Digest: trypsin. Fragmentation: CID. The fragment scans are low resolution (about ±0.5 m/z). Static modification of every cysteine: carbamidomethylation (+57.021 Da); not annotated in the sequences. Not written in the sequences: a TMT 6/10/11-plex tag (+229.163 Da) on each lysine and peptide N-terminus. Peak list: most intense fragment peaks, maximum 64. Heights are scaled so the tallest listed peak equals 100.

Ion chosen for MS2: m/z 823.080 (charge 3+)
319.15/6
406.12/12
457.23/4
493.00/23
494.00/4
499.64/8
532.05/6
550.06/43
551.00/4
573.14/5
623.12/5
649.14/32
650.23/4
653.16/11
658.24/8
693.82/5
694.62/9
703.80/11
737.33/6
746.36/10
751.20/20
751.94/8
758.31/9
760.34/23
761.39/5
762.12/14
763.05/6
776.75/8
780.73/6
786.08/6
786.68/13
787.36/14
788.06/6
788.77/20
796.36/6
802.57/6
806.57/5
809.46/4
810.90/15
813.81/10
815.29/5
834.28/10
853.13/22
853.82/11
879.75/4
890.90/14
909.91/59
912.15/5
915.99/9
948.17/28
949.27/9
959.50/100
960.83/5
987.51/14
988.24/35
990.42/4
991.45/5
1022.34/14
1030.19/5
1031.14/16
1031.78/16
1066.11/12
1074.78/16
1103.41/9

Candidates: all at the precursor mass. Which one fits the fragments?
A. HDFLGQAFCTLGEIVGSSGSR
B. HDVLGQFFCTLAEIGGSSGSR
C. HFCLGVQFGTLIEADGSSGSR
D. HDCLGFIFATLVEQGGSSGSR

Option: A; peptide: HDFLGQAFCTLGEIVGSSGSR. Matches among the b and y ions: 20 for A, 13 for B, 11 for C and 10 for D.

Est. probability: 0.99
Fragment annotation: {"319.15": "y3", "406.12": "y4", "493.00": "y5", "494.00": "y5 M+1", "499.64": "b7++", "532.05": "y6-H2O", "550.06": "y6", "551.00": "y6 M+1", "649.14": "y7", "650.23": "y7 M+1", "694.62": "b10-H2O++", "703.80": "b10++", "751.20": "b11-H2O++", "760.34": "b11++", "762.12": "y8", "763.05": "y8 M+1", "788.77": "b12++", "853.13": "b13++", "909.91": "b14++", "948.17": "y10", "949.27": "y10 M+1", "959.50": "b15++", "988.24": "b16++", "1022.34": "b17-H2O++", "1031.78": "b17++", "1074.78": "b18++", "1103.41": "b19++"}